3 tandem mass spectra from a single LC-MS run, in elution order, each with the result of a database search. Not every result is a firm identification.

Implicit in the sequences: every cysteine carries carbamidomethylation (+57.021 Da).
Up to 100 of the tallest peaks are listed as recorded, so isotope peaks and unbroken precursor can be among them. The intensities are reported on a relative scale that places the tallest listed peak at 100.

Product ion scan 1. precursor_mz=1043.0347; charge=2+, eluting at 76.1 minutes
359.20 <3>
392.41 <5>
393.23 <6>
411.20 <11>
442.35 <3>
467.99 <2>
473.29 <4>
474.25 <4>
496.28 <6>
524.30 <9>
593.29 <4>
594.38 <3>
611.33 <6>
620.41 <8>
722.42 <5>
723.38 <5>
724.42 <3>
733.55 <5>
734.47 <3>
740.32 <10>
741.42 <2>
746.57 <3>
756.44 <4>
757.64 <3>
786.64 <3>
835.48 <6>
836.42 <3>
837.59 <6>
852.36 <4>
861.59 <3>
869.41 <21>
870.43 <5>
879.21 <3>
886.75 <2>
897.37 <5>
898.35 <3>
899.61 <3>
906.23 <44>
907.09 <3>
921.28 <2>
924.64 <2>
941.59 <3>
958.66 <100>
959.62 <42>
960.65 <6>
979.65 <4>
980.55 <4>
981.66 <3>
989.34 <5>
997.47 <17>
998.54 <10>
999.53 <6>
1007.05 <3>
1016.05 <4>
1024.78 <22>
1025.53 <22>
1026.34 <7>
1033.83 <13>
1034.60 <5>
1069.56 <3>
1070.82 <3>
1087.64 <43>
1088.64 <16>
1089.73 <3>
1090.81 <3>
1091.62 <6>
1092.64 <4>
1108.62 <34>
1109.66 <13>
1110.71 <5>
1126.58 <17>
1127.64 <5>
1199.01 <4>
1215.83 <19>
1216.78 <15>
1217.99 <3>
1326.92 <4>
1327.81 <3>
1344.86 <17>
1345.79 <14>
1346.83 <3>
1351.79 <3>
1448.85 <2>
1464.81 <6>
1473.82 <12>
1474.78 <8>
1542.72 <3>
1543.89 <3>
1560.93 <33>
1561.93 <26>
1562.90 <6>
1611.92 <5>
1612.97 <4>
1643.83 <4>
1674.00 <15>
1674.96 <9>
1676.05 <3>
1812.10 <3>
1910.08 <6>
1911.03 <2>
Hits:
1) CIHLSEEKEPQIFNAIR via the M+1 peak (99%)
Peak annotations:
y3	359.20
b3-H2O	393.23
b3	411.20
y4	473.29
a4	496.28
b4	524.30
b5-H2O	593.29
b5	611.33
y5	620.41
b6-H2O	722.42
y6	733.55
b6	740.32
b6 M+1	741.42
y14^2	837.59
y7	861.59
b7	869.41
b7 M+1	870.43
y15^2	906.23
y8-NH3	941.59
y8	958.66
y8 M+1	959.62
b8-H2O	979.65
b8	997.47
b8 M+1	998.54
precursor-H2O^2	1033.83
y9-H2O	1069.56
y9	1087.64
y9 M+1	1088.64
b9-H2O	1108.62
b9-H2O M+1	1109.66
b9	1126.58
b9 M+1	1127.64
y10	1215.83
y10 M+1	1216.78
y11-H2O	1326.92
y11	1344.86
y11 M+1	1345.79
b11	1351.79
b12	1464.81
y12	1473.82
y12 M+1	1474.78
y13-NH3	1543.89
y13	1560.93
y13 M+1	1561.93
b13	1611.92
b13 M+1	1612.97
y14	1674.00
y14 M+1	1674.96
b16	1910.08
b16 M+1	1911.03

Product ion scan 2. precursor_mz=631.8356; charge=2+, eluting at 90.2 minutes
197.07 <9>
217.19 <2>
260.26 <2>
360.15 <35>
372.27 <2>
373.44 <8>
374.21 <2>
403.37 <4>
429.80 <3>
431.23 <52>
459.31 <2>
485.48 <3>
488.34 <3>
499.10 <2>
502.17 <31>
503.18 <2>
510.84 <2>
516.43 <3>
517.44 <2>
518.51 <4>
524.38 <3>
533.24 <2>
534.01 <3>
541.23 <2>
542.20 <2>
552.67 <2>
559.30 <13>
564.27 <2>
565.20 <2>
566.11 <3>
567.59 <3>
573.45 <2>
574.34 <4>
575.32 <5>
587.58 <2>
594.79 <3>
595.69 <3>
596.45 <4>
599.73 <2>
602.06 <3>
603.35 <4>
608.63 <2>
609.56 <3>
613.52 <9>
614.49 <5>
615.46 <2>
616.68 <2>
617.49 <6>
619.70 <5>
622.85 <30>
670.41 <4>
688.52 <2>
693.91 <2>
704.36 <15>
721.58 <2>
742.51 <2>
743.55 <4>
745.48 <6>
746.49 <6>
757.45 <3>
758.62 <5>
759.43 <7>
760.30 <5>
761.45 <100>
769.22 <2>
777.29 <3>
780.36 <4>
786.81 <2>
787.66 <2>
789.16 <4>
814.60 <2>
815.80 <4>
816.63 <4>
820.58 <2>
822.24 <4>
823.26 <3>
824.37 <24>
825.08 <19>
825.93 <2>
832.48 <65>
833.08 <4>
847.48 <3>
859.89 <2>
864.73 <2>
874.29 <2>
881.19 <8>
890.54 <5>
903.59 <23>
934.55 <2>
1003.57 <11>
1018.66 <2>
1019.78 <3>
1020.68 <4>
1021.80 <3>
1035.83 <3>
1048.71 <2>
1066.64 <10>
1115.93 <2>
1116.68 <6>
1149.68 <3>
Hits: no peptide assigned

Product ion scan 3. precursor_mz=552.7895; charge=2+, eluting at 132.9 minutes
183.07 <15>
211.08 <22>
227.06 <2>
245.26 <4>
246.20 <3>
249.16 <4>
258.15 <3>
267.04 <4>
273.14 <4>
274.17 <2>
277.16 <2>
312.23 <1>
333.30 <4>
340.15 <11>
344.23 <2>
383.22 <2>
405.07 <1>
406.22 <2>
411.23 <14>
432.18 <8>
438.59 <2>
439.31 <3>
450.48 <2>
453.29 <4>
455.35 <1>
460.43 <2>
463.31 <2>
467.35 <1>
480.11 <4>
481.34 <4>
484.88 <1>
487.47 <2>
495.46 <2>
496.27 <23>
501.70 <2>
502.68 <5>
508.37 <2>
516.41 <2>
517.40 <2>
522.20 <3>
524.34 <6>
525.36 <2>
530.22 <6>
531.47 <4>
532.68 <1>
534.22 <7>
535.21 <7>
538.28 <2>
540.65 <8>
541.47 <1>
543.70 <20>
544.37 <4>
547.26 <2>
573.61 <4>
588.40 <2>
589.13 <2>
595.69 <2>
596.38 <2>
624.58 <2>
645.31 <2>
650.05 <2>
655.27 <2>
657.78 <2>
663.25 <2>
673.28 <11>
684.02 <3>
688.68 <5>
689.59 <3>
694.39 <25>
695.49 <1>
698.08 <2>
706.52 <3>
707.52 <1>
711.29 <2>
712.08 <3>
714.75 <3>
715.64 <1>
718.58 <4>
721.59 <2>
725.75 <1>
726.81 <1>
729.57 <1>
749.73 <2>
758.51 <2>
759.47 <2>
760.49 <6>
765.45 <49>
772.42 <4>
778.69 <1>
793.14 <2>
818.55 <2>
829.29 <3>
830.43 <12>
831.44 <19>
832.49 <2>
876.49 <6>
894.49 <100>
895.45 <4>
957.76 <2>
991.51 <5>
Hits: no confident match

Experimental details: Sample species: Bacillus subtilis subsp. subtilis str. 168. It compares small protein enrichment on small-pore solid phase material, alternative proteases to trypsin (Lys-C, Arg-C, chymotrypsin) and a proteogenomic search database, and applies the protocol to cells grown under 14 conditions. The protease used was trypsin. Fragmentation by CID. The fragment scans are low resolution (about ±0.5 m/z).